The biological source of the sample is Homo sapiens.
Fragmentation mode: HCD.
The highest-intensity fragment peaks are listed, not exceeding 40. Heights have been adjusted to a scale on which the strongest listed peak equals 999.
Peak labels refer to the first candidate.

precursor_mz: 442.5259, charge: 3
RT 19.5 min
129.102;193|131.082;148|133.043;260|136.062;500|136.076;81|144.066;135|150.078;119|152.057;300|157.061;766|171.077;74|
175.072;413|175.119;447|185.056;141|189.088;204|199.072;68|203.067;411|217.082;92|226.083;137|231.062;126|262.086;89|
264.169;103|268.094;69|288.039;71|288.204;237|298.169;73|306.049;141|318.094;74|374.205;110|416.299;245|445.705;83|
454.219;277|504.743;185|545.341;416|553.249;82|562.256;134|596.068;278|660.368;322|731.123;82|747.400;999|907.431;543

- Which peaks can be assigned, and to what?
  m/z 133.04: C(cam) immonium
m/z 175.07: a2
m/z 175.12: y1
m/z 185.06: b2-H2O
m/z 189.09: DT-CO internal
m/z 199.07: DT-H2O internal
m/z 203.07: b2
m/z 217.08: DT internal
m/z 231.06: DD internal
m/z 262.09: TC(+57.02) internal
m/z 264.17: y4-H2O 2+
m/z 288.20: y2
m/z 318.09: b3
m/z 374.21: y6 2+
m/z 416.30: y3
m/z 445.71: y7-NH3 2+
m/z 454.22: y7 2+
m/z 504.74: y8 2+
m/z 545.34: y4
m/z 553.25: y9-H2O 2+
m/z 562.26: y9 2+
m/z 660.37: y5
m/z 747.40: y6
m/z 907.43: y7

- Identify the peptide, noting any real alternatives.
    SDDTC(+57.02)SDEKIR (0.99)

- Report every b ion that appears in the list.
  b2 and b3.

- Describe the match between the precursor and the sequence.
  Using the theoretical m/z of 442.5261, one obtains an error of -0.5 ppm.